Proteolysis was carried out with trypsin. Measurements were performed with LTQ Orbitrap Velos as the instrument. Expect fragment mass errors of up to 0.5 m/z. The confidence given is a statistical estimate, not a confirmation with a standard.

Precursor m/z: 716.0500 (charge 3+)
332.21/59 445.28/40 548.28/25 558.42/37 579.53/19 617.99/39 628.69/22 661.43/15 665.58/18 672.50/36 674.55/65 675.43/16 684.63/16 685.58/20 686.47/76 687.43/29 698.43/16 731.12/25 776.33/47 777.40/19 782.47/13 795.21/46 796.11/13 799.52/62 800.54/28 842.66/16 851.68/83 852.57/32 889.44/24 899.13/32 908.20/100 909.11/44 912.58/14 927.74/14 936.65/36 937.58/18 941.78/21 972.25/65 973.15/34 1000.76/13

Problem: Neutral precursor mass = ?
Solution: 2145.128 Da, which is the difference m/z − 1.00728 multiplied by 3.

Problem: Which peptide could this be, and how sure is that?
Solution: TYDIYHGALAELIQLLGAGK (confidence 0.99)

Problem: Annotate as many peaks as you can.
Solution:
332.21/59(y4) 445.28/40(y5) 548.28/25(n/a) 558.42/37(y6) 579.53/19(n/a) 617.99/39(b11^2) 628.69/22(n/a) 661.43/15(n/a) 665.58/18(b12-H2O^2) 672.50/36(n/a) 674.55/65(b12^2) 675.43/16(n/a) 684.63/16(n/a) 685.58/20(n/a) 686.47/76(y7) 687.43/29(y7+i) 698.43/16(n/a) 731.12/25(b13^2) 776.33/47(n/a) 777.40/19(n/a) 782.47/13(y8-NH3) 795.21/46(b14^2) 796.11/13(n/a) 799.52/62(y8) 800.54/28(y8+i) 842.66/16(b15-H2O^2) 851.68/83(b15^2) 852.57/32(n/a) 889.44/24(n/a) 899.13/32(b16-H2O^2) 908.20/100(b16^2) 909.11/44(n/a) 912.58/14(y9) 927.74/14(b17-H2O^2) 936.65/36(b17^2) 937.58/18(n/a) 941.78/21(y18^2) 972.25/65(b18^2) 973.15/34(n/a) 1000.76/13(b19^2)